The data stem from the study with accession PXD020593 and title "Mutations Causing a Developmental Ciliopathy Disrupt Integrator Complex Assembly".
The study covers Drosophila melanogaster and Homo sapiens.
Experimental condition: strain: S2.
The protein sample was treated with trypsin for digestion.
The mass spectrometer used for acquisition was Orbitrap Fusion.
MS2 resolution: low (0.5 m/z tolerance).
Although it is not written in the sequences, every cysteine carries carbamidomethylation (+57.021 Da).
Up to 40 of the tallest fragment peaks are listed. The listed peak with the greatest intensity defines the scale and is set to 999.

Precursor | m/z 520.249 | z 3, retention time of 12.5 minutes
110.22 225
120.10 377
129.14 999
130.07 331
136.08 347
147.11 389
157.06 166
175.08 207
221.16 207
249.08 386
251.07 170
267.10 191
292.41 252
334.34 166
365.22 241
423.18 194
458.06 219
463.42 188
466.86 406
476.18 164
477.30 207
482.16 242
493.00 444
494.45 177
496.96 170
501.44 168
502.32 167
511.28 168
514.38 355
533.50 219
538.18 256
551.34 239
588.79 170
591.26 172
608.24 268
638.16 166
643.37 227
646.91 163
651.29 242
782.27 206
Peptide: EHLLHM[+15.9949]GSASDFAK
Posterior probability: 0.99
Modifications: oxidation on M6
Chemical formula: C67H103N19O22S
From protein: RE67757p (Ski6, Q8SYC8)
Species: Drosophila melanogaster
Neutral mass: 1557.725 Da
Stretches of unproven order: H5-M6, G7-S8, S10-D11, F12-A13
Marked peaks:
147.11,y1
365.22,y3
638.16,y6
782.27,y8
646.91,y12^2
477.30,y13^3
267.10,b2
493.00,b4
496.96,b9^2
129.14,y1-H2O
249.08,b2-H2O
588.79,b11-H2O^2
514.38,precursor-H2O^3
110.22,H immonium
120.10,F immonium